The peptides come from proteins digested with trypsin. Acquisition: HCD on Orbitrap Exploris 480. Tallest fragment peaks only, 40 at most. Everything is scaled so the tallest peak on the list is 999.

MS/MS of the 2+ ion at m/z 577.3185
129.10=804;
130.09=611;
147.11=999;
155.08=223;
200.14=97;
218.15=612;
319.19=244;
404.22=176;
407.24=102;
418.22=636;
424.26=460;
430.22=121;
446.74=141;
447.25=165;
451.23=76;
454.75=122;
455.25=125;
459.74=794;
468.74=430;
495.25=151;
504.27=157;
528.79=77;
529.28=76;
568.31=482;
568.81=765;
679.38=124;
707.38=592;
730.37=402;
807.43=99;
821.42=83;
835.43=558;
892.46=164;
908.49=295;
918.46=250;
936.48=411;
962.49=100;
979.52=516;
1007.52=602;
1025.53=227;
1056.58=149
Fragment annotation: y(1) = 147.11 | y(1)-H2O = 129.10 | b(9)-H2O++ = 459.74 | parent-NH3++ = 568.81 | b(8)++ = 418.22 | y(2) = 218.15 | y(1)-NH3 = 130.09 | b(10) = 1007.52 | b(7) = 707.38 | b(8) = 835.43 | a(10) = 979.52 | parent-H2O++ = 568.31 | b(4) = 424.26 | b(9)++ = 468.74 | b(9) = 936.48 | y(7) = 730.37 | a(9) = 908.49 | b(9)-H2O = 918.46 | y(3) = 319.19 | b(2) = 155.08 | y(4) = 447.25 | b(10)++ = 504.27 | b(10)-H2O++ = 495.25 | y(10) = 1056.58 | a(7) = 679.38 | y(4)-NH3 = 430.22 | b(4)-NH3 = 407.24 | y(2)-H2O = 200.14 | y(10)++ = 528.79
Sequences that fit: {"PGIRPGEQTAK": 0.99}
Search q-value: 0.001
Neutral mass: 1152.622 Da
Cleavage: one end was not made by the enzyme
Order not fixed by the main ion series: I3-R4, P5-E7